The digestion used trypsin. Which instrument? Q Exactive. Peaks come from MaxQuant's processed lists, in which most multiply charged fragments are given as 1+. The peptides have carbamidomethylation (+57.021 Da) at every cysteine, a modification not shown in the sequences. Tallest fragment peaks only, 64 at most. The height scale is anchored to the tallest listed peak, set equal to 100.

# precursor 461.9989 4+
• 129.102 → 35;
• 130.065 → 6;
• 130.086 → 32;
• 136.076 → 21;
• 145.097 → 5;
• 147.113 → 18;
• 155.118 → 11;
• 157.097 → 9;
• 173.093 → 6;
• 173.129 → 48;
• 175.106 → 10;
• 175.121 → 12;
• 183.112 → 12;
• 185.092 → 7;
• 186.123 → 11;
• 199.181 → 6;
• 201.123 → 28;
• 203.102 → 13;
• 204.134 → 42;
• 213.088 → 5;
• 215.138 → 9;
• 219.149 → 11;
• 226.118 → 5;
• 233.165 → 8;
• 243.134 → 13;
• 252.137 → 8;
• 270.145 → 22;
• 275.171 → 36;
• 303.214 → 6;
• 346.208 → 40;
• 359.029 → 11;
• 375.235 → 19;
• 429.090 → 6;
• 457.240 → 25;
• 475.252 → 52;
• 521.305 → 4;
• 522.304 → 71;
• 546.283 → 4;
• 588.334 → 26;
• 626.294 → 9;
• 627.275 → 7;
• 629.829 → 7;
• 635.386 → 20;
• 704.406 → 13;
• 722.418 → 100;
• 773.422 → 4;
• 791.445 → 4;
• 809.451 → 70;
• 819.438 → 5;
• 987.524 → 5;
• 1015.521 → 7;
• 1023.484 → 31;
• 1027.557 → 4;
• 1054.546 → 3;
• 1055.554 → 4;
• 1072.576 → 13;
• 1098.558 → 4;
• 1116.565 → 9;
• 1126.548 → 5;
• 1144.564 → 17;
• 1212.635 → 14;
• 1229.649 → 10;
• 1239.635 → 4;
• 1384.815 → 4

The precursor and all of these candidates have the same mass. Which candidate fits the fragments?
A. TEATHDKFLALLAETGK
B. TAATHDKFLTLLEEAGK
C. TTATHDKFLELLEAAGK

C, peptide TTATHDKFLELLEAAGK. Ion matches (b and y): 2 for A, 4 for B and 10 for C.

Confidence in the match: 99%
Fragment assignments:
129.10,y1-H2O
130.09,y1-NH3
147.11,y1
175.11,a2
185.09,b2-H2O
186.12,y2-H2O
203.10,b2
204.13,y2
275.17,y3
346.21,y4
457.24,y5-H2O
475.25,y5
588.33,y6
627.28,b6
987.52,a9
1015.52,b9
1116.57,a10
1126.55,b10-H2O
1144.56,b10
1239.64,b11-H2O